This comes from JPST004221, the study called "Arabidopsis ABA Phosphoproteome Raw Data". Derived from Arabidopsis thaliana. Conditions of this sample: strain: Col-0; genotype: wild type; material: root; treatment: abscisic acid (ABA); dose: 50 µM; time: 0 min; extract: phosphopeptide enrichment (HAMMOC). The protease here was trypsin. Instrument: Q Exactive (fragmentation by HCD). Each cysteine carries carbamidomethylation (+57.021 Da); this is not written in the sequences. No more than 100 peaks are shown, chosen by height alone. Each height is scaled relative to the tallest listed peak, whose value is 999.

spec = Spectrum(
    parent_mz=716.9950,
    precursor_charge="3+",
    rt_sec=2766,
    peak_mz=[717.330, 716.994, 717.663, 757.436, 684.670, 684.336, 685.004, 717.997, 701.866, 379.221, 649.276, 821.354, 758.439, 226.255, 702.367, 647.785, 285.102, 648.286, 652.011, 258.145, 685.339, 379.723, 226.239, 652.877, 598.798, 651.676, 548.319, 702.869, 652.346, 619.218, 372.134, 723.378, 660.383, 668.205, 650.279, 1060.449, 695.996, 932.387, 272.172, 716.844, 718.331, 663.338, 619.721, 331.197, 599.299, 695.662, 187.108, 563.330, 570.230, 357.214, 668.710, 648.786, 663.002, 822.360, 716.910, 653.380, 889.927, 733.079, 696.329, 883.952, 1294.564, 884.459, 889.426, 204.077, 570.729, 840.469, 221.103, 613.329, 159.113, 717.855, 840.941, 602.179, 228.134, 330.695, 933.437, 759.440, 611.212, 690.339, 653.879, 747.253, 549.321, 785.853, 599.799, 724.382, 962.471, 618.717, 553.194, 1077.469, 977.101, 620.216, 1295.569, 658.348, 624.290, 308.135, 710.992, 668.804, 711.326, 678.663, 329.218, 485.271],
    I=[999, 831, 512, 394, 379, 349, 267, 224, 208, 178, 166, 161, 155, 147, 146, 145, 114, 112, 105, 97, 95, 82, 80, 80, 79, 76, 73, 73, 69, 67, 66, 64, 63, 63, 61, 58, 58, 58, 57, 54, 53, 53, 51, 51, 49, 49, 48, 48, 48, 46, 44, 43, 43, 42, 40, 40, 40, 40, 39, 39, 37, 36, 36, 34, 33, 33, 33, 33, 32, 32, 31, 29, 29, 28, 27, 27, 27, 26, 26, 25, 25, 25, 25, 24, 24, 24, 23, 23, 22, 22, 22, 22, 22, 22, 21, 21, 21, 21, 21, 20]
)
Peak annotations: 272.172 y(2) +PR, 563.330 y(5) +PPP, 660.383 y(6) +P, 330.695 y(6)++, 757.436 y(7) +P, 379.221 y(7)++, 701.866 y(13)++, 889.426 y(16)++ +PPT(ph), 285.102 b(2) +HM(ox), 372.134 b(3) +S, 747.253 b(6) +PPT(ph), 840.469 y(8)-H3PO4, 652.877 y(13)-H3PO4++, 883.952 y(17)-H3PO4++, 221.103 b(2)-CH4SO, 308.135 b(3)-CH4SO, 649.276 b(6)-H3PO4, 1294.564 b(12)-H3PO4, 647.785 b(12)-H3PO4++, 684.336 p-H3PO4+++, 695.662 p-CH4SO+++, 710.992 p-H2O+++, 716.994 p+++, 570.230 int. PPT(ph)PP, 379.723 y(7)++ M+1, 648.286 b(12)-H3PO4++ M+1, 648.786 b(12)-H3PO4++ M+2, 650.279 b(6)-H3PO4 M+1, 653.380 y(13)-H3PO4++ M+1, 653.879 y(13)-H3PO4++ M+2, 684.670 p-H3PO4+++ M+1, 685.004 p-H3PO4+++ M+2, 685.339 p-H3PO4+++ M+3, 695.996 p-CH4SO+++ M+1, 696.329 p-CH4SO+++ M+2, 702.367 y(13)++ M+1, 702.869 y(13)++ M+2, 711.326 p-H2O+++ M+1, 717.330 p+++ M+1, 717.663 p+++ M+2, 717.997 p+++ M+3, 758.439 y(7) M+1, 759.440 y(7) M+2, 884.459 y(17)-H3PO4++ M+1, 889.927 y(16)++ M+1, 1295.569 b(12)-H3PO4 M+1
Top hit: HM(ox)SPPT(ph)PPKAAT(ph)PPPPPPR (prob. 99%)
Mods: oxidation on M2, phosphorylation on T6 and phosphorylation on T12 | Elemental formula: C90H143N25O30P2S | Precursor mass error: +0.1 ppm | Share of listed intensity explained: 72% | Bond coverage: 7 of 18 | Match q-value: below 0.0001 | Protein: Putative extensin (At2g46630, Q9ZNU3) | Species: Arabidopsis thaliana | Residues the ladder does not order: H1-M2, P4-T6, P7-T12, P18-R19